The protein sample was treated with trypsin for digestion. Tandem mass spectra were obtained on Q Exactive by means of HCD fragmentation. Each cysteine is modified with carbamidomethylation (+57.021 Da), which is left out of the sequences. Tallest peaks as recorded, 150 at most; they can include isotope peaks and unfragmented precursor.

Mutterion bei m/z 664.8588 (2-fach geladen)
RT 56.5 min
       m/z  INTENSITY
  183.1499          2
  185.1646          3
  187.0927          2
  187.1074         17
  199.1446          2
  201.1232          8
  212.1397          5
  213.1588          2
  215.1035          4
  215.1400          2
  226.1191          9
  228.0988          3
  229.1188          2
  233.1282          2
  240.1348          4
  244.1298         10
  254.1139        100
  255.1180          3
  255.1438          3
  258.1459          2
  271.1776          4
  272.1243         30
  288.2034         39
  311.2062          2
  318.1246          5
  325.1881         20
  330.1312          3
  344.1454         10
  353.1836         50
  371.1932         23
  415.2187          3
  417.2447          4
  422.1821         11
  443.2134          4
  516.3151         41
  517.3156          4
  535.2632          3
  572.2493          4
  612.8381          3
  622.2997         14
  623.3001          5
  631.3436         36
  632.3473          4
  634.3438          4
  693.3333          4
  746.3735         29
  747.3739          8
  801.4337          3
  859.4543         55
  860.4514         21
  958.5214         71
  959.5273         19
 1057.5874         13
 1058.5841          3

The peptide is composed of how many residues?
The peptide is 12 residues long.

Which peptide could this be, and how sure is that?
[Acetyl]-AGTVVLDDVELR
Probability: 99%
Alternatives: none

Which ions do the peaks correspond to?
185.1646 VL-CO internal | 187.1074 DV-CO internal | 199.1446 VV internal | 201.1232 TV internal | 213.1588 VL internal | 215.1035 DV internal | 229.1188 LD internal | 240.1348 GTV-H2O internal | 244.1298 a3 | 254.1139 b3-H2O | 255.1180 b3-H2O isotope | 258.1459 GTV internal | 271.1776 y2-NH3 | 272.1243 b3 | 288.2034 y2 | 330.1312 DDV internal | 344.1454 LDD internal | 353.1836 b4-H2O | 371.1932 b4 | 417.2447 y3 | 443.2134 VLDD internal | 516.3151 y4 | 517.3156 y4 isotope | 631.3436 y5 | 632.3473 y5 isotope | 746.3735 y6 | 747.3739 y6 isotope | 859.4543 y7 | 860.4514 y7 isotope | 958.5214 y8 | 959.5273 y8 isotope | 1057.5874 y9 | 1058.5841 y9 isotope

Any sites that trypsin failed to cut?
Zero missed sites.

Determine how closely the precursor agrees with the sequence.
The expected m/z is 664.8564, making the error +3.5 ppm.

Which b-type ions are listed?
b3 and b4.